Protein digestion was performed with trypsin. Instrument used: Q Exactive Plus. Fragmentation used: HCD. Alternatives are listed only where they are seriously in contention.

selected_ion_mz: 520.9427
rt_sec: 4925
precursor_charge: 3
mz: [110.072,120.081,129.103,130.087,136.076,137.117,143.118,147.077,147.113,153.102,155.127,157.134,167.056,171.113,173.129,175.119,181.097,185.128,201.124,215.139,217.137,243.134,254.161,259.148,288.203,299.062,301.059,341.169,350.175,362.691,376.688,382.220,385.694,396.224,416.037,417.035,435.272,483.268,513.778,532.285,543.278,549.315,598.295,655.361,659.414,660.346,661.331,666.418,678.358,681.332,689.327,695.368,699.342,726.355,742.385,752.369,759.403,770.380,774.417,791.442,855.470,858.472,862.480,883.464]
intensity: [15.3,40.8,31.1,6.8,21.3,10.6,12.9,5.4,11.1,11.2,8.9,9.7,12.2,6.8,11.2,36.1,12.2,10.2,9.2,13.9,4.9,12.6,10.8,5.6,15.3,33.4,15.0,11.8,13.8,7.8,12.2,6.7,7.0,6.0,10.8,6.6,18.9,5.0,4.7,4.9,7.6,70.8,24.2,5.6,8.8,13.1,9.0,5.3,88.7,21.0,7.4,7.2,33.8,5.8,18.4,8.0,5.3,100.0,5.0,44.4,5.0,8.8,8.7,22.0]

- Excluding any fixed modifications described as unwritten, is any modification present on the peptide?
  None.

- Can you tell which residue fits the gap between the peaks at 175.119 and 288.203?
  The spacing of 113.084 matches leucine or isoleucine (L/I), whose residue mass is 113.084.

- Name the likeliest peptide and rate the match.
  RPQTDTALENFIR
Confidence: 0.99

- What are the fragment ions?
  y1+ = 175.119; y2+ = 288.203; y3+ = 435.272; y4+ = 549.315; y5+ = 678.358; y6+ = 791.442; y6++ = 396.224; y7+ = 862.480; b2+ = 254.161; b3+ = 382.220; b4+ = 483.268; b5+ = 598.295; b6+ = 699.342; b6++ = 350.175; b7+ = 770.380; b7++ = 385.694; b8+ = 883.464; y4-NH3+ = 532.285; y5-H2O+ = 660.346; y5-NH3+ = 661.331; y6-NH3+ = 774.417; b6-H2O+ = 681.332; b6-H2O++ = 341.169; b7-H2O+ = 752.369; b7-H2O++ = 376.688; a7+ = 742.385; a8+ = 855.470; AL-CO internal = 157.134; AL internal = 185.128; LE-CO internal = 215.139; LE internal = 243.134; immonium F = 120.081

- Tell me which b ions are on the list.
  b2, b3, b4, b5, b6, b7 and b8.

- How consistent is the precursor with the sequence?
  By calculation the m/z is 520.9425, which means an error of +0.4 ppm.

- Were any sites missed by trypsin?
  None.

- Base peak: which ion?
  At m/z 770.380: b7+, corresponding to the first 7 residues (RPQTDTA), charge 1+.